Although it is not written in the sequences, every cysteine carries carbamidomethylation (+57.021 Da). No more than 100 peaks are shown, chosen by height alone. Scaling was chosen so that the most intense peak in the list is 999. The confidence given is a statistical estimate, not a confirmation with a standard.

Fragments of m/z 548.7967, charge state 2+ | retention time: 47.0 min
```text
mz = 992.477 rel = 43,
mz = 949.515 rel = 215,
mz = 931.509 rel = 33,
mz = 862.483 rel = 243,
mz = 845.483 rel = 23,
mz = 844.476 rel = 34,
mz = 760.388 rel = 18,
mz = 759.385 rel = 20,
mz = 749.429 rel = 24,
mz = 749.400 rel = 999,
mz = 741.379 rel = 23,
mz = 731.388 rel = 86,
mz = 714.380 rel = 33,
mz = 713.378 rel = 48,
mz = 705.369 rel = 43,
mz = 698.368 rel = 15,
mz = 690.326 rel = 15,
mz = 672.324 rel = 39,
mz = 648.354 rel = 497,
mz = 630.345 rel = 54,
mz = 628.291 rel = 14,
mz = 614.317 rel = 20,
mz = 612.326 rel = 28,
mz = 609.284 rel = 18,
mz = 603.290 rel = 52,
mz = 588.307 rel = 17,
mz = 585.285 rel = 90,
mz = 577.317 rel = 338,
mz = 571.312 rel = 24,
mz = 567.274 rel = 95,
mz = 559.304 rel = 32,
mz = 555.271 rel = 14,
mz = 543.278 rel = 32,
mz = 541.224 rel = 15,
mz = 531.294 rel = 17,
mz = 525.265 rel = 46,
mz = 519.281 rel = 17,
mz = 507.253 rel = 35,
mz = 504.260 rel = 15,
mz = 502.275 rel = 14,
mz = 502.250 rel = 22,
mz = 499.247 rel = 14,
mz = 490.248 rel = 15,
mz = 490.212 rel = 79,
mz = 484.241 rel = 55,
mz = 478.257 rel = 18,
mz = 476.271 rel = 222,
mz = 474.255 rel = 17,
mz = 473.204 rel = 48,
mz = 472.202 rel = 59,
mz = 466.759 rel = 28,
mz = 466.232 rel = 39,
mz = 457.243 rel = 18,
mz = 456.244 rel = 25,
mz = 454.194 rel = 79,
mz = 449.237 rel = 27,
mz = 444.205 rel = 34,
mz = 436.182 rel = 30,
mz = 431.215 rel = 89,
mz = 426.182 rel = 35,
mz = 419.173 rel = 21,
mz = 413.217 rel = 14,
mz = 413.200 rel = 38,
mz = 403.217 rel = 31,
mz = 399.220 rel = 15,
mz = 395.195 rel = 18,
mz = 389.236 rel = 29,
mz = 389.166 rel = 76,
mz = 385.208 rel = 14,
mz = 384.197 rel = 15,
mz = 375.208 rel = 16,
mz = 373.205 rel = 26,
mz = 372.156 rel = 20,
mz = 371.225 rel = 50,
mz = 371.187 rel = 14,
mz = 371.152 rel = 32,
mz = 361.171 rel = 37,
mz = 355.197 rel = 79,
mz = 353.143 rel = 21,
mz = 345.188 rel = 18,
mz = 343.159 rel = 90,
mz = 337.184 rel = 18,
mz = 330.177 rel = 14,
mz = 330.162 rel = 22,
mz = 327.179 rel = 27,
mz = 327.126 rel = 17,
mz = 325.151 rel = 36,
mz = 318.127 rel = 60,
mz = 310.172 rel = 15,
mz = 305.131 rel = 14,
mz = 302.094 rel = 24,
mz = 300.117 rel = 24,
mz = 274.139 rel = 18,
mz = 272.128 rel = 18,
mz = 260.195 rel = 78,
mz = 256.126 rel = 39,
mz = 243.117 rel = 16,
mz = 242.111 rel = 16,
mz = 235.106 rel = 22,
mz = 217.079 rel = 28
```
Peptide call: FSITATSELK, confident, 99%
PTMs: none | Matched intensity: 62% | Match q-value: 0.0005
Ions assigned: 217.079 int SE, 235.106 b2, 256.126 int TAT-H2O, 260.195 y2, 274.139 int TAT, 300.117 int TSE-H2O, 318.127 int TSE, 330.162 int SEL, 330.177 b3-H2O, 361.171 int TATS, 371.225 y3-H2O, 373.205 int SITA, 375.208 y7^2+, 389.166 int ATSE, 389.236 y3, 431.215 int TSEL, 449.237 b4, 476.271 y4, 559.304 y5-H2O, 577.317 y5, 630.345 y6-H2O, 648.354 y6, 731.388 y7-H2O, 749.400 y7, 844.476 y8-H2O, 845.483 y8-H2O isotope, 862.483 y8, 931.509 y9-H2O, 949.515 y9

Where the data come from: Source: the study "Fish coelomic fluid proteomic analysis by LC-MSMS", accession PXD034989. Digest: trypsin. The measurements were made on timsTOF Pro.